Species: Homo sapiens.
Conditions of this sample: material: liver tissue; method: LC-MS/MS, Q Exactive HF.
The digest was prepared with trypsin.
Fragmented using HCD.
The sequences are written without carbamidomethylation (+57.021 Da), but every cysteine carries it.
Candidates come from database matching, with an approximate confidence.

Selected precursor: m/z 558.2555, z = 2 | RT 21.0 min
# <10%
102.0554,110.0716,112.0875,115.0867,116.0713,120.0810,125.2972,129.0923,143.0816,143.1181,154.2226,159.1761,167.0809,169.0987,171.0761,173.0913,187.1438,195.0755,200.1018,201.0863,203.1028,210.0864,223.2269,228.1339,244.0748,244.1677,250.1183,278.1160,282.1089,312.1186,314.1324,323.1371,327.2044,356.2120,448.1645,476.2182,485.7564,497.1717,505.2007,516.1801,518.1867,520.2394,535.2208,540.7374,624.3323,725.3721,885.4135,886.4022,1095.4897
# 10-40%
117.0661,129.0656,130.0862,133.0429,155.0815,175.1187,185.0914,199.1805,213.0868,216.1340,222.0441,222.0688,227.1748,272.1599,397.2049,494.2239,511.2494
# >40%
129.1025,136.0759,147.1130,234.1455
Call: (+42.01)-STCTINYSK, 99%
Modifications: acetylation on the N-terminus; Molecular formula: C46H74N12O18S; Precursor mass error: -0.0 ppm; Intensity explained: 51%; Protein's organism: Homo sapiens; Observed mass: 1114.496 Da
Fragment ions: {"a(1)": 102.0554, "y(1)-H2O": 129.1025, "y(1)-NH3": 130.0862, "immonium C(cam)": 133.0429, "immonium Y": 136.0759, "y(1)": 147.1130, "a(2)": 203.1028, "b(2)-H2O": 213.0868, "y(2)-H2O": 216.1340, "y(2)": 234.1455, "y(3)": 397.2049, "int(TCTI)": 476.2182, "y(4)-NH3": 494.2239, "y(4)": 511.2494, "y(5)": 624.3323, "y(6)": 725.3721, "y(7)": 885.4135}